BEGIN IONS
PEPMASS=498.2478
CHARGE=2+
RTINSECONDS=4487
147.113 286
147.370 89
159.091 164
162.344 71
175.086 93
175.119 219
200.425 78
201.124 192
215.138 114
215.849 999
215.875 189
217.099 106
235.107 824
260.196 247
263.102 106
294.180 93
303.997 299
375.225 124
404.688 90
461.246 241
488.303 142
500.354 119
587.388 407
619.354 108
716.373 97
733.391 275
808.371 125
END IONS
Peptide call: DFNMIDLK [0.99]
PTMs: none
Chemical formula: C44H70N10O14S
Error: +1.7 ppm
Bonds covered: 6 of 7
Observed mass: 994.481 Da
Order not shown by the fragments: D1-F2
Peak annotations:
m/z 147.113: y1+
m/z 260.196: y2+
m/z 375.225: y3+
m/z 488.303: y4+
m/z 619.354: y5+
m/z 733.391: y6+
m/z 263.102: b2+
m/z 716.373: y6-NH3+
m/z 235.107: a2+

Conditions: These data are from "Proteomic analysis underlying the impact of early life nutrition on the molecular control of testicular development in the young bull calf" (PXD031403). The biological material was derived from Bos taurus. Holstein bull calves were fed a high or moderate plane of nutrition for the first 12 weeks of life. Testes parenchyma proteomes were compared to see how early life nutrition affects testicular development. Conditions of this sample: material: testes parenchyma. The peptides come from proteins digested with trypsin. The spectra come from Q Exactive, and fragmentation was by HCD.